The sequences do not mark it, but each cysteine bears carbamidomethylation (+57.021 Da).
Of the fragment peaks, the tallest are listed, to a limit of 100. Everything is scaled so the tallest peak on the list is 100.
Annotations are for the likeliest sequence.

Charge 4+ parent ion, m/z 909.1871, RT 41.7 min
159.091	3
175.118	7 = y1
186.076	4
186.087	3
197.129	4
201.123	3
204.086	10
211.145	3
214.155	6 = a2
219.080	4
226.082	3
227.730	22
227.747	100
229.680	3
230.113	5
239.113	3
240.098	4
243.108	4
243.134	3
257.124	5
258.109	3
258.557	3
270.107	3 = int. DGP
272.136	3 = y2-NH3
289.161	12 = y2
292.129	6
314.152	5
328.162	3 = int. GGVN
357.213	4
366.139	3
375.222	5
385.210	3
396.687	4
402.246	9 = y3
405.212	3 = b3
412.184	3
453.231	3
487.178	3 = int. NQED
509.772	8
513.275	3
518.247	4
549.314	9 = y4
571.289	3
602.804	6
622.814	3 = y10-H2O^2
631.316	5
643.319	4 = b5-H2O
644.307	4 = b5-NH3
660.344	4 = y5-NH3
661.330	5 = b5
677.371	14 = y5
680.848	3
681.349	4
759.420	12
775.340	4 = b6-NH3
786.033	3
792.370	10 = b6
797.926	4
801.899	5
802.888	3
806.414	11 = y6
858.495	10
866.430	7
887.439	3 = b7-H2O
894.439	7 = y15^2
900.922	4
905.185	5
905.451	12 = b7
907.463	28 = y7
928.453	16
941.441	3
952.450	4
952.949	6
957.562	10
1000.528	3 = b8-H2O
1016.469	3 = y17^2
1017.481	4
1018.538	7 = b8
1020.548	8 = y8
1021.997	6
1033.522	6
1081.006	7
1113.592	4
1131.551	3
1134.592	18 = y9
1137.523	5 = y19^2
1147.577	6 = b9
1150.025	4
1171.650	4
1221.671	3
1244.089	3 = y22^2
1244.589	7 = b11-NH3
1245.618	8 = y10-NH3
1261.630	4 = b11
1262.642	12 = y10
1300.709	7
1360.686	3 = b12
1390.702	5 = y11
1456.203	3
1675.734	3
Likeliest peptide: QIYQQMLLEGGVNQEDGPDQQQNLTEQFLNR - very high, 99%
Chemical formula: C154H241N45O55S | Error: +0.8 ppm | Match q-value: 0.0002
Apparently also in the isolation window: MSINAEDVVVGDLVEVK [z=2] - b2 219.08, y3 375.22, y7 759.42, y8 858.50, y9 957.56, y11 1171.65

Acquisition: Proteins were cut into peptides with trypsin. Fragmentation by HCD.